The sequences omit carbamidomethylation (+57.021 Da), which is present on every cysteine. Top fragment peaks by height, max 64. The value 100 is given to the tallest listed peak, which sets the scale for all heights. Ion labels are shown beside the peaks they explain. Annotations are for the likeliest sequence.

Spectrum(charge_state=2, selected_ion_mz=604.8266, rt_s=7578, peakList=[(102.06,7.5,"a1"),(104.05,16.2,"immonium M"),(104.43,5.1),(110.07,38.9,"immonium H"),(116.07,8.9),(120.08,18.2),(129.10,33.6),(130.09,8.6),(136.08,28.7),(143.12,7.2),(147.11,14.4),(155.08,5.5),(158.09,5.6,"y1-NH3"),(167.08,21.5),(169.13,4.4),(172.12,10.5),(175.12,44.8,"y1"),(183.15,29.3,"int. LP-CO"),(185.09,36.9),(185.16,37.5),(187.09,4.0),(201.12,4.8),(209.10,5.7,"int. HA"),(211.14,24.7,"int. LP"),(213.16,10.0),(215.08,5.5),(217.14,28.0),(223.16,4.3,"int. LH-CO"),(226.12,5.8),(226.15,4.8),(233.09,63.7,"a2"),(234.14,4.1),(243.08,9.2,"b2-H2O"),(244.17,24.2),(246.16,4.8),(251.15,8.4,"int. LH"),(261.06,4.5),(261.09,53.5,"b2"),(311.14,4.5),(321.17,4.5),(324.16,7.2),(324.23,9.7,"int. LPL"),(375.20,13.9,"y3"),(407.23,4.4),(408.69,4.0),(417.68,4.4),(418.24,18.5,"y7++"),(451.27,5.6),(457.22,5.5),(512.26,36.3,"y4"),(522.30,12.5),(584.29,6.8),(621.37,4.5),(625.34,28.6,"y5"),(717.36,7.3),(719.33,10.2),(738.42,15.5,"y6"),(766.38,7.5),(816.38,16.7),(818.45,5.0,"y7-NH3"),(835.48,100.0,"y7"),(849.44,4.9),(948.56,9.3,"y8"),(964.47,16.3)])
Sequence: EMLPLLHAER
ID confidence: high
Taxon: Bordetella bronchiseptica; Observed mass: 1207.639 Da; Order taken from the database: E1-M2, A8-E9

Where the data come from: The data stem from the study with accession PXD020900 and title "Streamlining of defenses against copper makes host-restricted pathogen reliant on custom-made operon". The origin of the sample is Bordetella bronchiseptica. Experimental condition: material: cells; medium: Stainer-Scholte medium. Enzymatic digestion was performed using trypsin. Acquisition was done on Q Exactive.